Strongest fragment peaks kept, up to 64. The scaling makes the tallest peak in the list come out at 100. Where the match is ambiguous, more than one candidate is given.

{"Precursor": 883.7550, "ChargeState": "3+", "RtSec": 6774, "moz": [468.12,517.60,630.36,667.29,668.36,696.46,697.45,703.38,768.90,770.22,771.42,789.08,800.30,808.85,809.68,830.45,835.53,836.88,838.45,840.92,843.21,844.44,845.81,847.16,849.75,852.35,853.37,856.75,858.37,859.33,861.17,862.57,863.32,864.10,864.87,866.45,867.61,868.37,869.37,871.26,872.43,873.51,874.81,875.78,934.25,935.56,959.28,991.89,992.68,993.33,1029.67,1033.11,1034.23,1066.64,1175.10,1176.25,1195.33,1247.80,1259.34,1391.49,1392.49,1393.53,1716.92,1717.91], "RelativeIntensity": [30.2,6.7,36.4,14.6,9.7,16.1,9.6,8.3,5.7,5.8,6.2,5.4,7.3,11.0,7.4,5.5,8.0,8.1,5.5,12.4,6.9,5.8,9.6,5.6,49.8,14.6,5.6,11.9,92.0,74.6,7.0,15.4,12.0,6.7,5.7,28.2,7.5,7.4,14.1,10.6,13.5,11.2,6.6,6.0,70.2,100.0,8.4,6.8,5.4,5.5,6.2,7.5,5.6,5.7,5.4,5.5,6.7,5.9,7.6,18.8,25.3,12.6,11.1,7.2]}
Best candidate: (tmt)-LDEDGEASEDTPQVPGLGSGGFSR (confidence 90%)
Mods: a TMT 6/10/11-plex tag on the N-terminus
Chemical formula: C108[13C]4H174N29[15N]O44
Precursor error: +1.0 ppm
Share of listed intensity explained: 41%
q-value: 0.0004
Protein's organism: Homo sapiens
Peak assignments:
  935.56 b_16(2+)
  858.37 b_14(2+)
  934.25 y_10
  468.12 y_10(2+)
  1391.49 b_11
  696.46 b_11(2+)
  667.29 y_7
  872.43 y_18-H2O(2+)
  808.85 b_13(2+)
  845.81 y_17(2+)
  959.28 b_7
  836.88 y_17-H2O(2+)
  991.89 b_17(2+)

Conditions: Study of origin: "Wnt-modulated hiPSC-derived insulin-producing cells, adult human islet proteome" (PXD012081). The sample was prepared from Homo sapiens. The peptides result from digestion with trypsin. These are CID spectra acquired on Orbitrap Fusion. Fragment tolerance: 0.5 m/z.